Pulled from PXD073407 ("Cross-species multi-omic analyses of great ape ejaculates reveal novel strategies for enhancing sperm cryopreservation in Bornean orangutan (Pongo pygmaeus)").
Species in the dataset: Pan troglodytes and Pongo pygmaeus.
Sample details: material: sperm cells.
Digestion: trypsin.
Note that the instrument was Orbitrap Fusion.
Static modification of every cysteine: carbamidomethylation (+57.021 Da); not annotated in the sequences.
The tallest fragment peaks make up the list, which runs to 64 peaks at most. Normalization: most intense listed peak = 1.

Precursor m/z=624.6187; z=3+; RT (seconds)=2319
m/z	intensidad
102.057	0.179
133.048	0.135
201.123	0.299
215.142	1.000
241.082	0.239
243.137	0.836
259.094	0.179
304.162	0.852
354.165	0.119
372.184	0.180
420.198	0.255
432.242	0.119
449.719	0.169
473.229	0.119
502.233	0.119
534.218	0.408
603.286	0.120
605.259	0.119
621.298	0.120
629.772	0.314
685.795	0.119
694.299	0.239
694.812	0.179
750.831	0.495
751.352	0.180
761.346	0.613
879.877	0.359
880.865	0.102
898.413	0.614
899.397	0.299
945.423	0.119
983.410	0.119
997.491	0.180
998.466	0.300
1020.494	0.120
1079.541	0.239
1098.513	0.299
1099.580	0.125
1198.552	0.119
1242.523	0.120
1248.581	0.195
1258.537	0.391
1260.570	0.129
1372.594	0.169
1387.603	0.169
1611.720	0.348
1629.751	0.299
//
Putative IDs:
#1 IEELECTVHNLDDER (secure, 99%)
Formula: C76H122N22O31S
Calculated monoisotopic mass: 1870.8367 Da
Bonds covered: 10 of 14
Order not shown by the fragments: T7-V8, N10-L11, E14-R15
Ion assignments: a_2 = 215.142 | y_2 = 304.162 | b_2 = 243.137 | y_7 = 898.413 | y_6 = 761.346 | y_12++ = 750.831 | y_4 = 534.218 | y_10 = 1258.537 | y_14++ = 879.877 | y_13-H2O = 1611.720 | y_10++ = 629.772 | internal-TV = 201.123 | y_9 = 1098.513 | y_11++ = 694.299 | b_3 = 372.184 | y_4-NH3++ = 259.094 | y_11 = 1387.603 | b_3-H2O = 354.165 | y_11-NH3++ = 685.795